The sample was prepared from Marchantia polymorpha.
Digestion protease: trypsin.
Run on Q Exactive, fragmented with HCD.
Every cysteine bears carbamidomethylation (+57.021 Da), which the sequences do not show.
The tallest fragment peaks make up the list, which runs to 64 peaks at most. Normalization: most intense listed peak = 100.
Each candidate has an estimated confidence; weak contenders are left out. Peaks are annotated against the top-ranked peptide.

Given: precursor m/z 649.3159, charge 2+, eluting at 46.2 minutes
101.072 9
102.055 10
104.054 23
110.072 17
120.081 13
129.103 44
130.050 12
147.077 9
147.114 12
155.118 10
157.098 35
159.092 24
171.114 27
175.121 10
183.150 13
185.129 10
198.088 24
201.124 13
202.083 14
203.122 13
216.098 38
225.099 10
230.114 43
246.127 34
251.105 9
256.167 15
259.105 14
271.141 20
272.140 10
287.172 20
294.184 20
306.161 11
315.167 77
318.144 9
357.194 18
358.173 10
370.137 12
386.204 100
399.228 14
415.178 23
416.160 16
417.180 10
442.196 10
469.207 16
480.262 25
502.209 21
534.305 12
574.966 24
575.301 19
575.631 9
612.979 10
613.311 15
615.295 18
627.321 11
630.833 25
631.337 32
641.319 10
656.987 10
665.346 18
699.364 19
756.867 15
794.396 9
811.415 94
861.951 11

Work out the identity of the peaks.
y1 147.077, y3 415.178, y4 502.209, y5 615.295, y7 811.415, b2 157.098, b3 271.141, b4 358.173, y1-NH3 130.050, y7-NH3 794.396, b5-H2O 469.207, a2 129.103, internal GNS 259.105, internal PVLSH 534.305, internal PVLSHM 665.346, Q immonium 101.072, E immonium 102.055, M immonium 104.054, H immonium 110.072

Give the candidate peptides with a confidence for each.
VGNSEPVLSHMQ
ID confidence: 99%

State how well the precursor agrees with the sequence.
Error in ppm: +3.1 (calculated m/z 649.3139).

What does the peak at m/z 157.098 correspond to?
m/z 157.098 represents b2, namely the first 2 residues (VG), charge 1+.

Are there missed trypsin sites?
Count: 0.

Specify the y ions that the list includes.
y1, y3, y4, y5 and y7.